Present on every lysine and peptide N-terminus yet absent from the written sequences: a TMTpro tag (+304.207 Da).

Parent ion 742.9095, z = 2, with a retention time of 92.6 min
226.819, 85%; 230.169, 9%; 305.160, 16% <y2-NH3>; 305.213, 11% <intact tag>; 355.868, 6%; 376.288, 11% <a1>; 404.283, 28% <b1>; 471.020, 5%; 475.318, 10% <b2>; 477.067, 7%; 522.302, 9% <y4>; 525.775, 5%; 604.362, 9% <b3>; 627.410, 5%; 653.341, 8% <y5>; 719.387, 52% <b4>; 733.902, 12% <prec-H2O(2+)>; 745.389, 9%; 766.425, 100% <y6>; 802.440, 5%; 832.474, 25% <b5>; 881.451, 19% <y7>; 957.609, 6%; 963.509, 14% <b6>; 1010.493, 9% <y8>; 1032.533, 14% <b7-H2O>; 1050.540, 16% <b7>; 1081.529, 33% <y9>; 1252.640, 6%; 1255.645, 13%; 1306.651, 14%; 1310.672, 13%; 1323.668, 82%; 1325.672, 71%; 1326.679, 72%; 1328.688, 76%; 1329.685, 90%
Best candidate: VAEDLMSLFR
Chance of being right: 99%
Molecular formula: C60[13C]7H110N14[15N]2O19S
Error: +1.0 ppm
Intensity explained: 41%
Backbone bonds with an ion: 7 of 9
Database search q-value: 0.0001
Measured neutral mass: 1483.804 Da

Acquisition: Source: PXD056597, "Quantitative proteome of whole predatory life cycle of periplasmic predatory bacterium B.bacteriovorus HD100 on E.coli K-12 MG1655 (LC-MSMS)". Sample species: Bdellovibrio bacteriovorus HD100. The protease here was trypsin. Mass spectrometer used: Orbitrap Fusion Lumos.